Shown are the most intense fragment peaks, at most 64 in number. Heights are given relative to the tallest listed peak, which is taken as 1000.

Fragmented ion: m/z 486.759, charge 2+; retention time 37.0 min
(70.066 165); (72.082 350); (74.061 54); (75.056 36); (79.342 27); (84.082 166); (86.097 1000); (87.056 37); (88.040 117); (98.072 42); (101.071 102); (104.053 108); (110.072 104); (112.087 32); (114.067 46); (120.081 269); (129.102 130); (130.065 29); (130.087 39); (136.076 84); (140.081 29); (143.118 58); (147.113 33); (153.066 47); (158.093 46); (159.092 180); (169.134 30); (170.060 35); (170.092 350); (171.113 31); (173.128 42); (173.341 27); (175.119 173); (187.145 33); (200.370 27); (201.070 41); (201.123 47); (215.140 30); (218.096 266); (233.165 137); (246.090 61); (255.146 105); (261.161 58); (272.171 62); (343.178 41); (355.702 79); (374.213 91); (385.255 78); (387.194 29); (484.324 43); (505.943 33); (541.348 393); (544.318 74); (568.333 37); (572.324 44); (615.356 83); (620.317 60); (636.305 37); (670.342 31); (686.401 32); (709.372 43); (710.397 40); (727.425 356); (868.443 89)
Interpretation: NMWGVLPR
Posterior probability: 99%
Intensity explained: 55%
Bond coverage: 6 of 7
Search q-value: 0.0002
Protein: Uncharacterized protein (ANACAC_02885, B0MHC3)
Location: 254-261
Taxon: Anaerostipes caccae
Stretches of unproven order: N1-M2
Marked peaks: immonium P 70.066, immonium V 72.082, immonium L/I 86.097, a1 87.056, immonium M 104.053, immonium R-17 112.087, y1-17 158.093, immonium W 159.092, y1 175.119, a2 218.096, b2 246.090, y2-17 255.146, y2 272.171, int. WGV 343.178, y6-17^2+ 355.702, y3 385.255, y4 484.324, y5 541.348, y6-17 710.397, y6 727.425

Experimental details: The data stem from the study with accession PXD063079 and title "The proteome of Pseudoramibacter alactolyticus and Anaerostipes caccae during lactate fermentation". The study's record names Anaerostipes caccae and Pseudoramibacter alactolyticus. Sample conditions: material: cells; time: mid-exponential phase. Enzyme used for proteolysis: trypsin. How were the spectra acquired? On Q Exactive, using HCD.